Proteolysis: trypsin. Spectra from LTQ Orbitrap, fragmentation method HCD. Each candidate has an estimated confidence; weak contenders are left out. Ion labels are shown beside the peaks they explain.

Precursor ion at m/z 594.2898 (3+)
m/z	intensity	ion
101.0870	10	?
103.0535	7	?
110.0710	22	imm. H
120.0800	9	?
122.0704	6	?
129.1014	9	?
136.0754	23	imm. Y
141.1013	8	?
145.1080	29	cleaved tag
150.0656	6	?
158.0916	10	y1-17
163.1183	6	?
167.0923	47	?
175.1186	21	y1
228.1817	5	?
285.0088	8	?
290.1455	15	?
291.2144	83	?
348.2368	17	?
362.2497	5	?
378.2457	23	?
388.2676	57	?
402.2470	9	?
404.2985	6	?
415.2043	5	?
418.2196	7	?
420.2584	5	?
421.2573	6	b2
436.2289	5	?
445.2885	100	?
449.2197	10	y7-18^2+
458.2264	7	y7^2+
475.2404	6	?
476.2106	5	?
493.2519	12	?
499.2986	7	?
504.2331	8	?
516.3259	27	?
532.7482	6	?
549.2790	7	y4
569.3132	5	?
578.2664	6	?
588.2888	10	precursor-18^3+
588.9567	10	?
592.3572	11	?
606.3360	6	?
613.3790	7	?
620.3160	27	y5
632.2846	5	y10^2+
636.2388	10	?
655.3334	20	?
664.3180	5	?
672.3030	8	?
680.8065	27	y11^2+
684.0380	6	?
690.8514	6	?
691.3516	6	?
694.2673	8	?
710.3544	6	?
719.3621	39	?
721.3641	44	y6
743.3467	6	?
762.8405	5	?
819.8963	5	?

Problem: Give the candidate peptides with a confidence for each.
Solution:
  [+144.1021]-LYPTSC[+57.0215]H[+57.0215]TAC[+57.0215]TLR (high, 90%)